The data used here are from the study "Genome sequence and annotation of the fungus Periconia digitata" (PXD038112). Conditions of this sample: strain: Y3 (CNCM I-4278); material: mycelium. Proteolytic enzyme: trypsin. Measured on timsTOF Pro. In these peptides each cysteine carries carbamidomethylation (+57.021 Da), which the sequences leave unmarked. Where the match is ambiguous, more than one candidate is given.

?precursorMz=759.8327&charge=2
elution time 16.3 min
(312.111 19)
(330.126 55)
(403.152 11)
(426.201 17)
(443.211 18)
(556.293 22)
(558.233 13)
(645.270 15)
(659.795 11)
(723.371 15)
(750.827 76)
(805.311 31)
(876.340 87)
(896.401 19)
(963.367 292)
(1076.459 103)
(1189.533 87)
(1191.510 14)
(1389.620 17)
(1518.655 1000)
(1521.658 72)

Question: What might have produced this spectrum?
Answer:
1. EAELISACSHMDR, probability 99%

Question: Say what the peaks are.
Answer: 312.111 b3-H2O; 330.126 b3; 403.152 y6 2+; 443.211 b4; 556.293 b5; 558.233 y4; 645.270 y5; 659.795 y11 2+; 750.827 precursor-H2O 2+; 805.311 y6; 876.340 y7; 963.367 y8; 1076.459 y9; 1189.533 y10; 1389.620 y12; 1518.655 precursor

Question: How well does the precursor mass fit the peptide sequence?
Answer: The calculated value is m/z 759.8374, and the resulting error is -6.2 ppm.

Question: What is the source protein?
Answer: Formamidase (PDIGIT_LOCUS8361, A0A9W4UIF5), residues 175 to 187.

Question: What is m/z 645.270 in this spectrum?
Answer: The signal at m/z 645.270 is annotated y5: the last 5 residues (SHMDR), charge 1+.

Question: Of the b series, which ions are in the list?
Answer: b3, b4 and b5.